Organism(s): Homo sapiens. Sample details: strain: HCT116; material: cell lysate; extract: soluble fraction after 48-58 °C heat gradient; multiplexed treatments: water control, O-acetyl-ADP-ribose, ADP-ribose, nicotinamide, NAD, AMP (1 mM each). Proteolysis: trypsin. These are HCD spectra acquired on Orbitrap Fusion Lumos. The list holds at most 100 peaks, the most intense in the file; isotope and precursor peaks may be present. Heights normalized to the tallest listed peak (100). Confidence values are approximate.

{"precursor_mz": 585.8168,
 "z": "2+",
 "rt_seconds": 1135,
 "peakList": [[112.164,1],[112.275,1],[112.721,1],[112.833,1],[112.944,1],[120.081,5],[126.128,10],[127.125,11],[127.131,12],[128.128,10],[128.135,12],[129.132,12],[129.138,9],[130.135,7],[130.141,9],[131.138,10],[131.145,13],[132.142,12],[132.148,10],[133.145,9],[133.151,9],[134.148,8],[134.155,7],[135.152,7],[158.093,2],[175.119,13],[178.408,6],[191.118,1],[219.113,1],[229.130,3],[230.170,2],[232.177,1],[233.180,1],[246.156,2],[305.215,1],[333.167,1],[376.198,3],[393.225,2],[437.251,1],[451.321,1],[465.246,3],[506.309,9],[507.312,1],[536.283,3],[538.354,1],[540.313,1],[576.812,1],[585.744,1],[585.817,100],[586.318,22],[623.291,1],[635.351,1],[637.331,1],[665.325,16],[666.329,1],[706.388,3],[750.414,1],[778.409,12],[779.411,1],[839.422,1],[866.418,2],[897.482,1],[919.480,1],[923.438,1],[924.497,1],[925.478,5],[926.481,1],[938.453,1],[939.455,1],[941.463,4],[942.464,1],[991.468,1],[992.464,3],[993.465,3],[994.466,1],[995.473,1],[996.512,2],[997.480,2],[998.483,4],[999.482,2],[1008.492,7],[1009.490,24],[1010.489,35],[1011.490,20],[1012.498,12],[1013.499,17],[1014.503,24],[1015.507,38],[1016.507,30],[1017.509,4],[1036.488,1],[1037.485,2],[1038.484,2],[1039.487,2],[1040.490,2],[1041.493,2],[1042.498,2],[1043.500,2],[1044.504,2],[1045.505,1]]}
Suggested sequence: (tmtpro)-C(cam)AEIFAR - firm, 99%
Precursor error: +0.2 ppm
Intensity explained: 59%
Bond coverage: 6 of 6
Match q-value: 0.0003
Protein's organism: Homo sapiens
Observed mass: 1169.619 Da
Order taken from the database: none
Interpreted peaks: 120.081 imm(F), 126.128 reporter ion, 127.125 reporter ion, 127.131 reporter ion, 128.128 reporter ion, 128.135 reporter ion, 129.132 reporter ion, 129.138 reporter ion, 130.135 reporter ion, 130.141 reporter ion, 131.138 reporter ion, 131.145 reporter ion, 132.142 reporter ion, 132.148 reporter ion, 133.145 reporter ion, 133.151 reporter ion, 134.148 reporter ion, 134.155 reporter ion, 135.152 reporter ion, 158.093 y1-17, 175.119 y1, 229.130 y2-17, 246.156 y2, 305.215 tag ion, 376.198 y3-17, 393.225 y3, 437.251 a1, 465.246 b1, 506.309 y4, 507.312 y4 13C, 536.283 b2, 576.812 precursor-18^2, 585.817 precursor^2, 586.318 precursor^2 13C, 635.351 y5, 637.331 a3, 665.325 b3, 666.329 b3 13C, 706.388 y6, 750.414 a4, 778.409 b4, 779.411 b4 13C, 897.482 a5, 925.478 b5, 926.481 b5 13C, 996.512 b6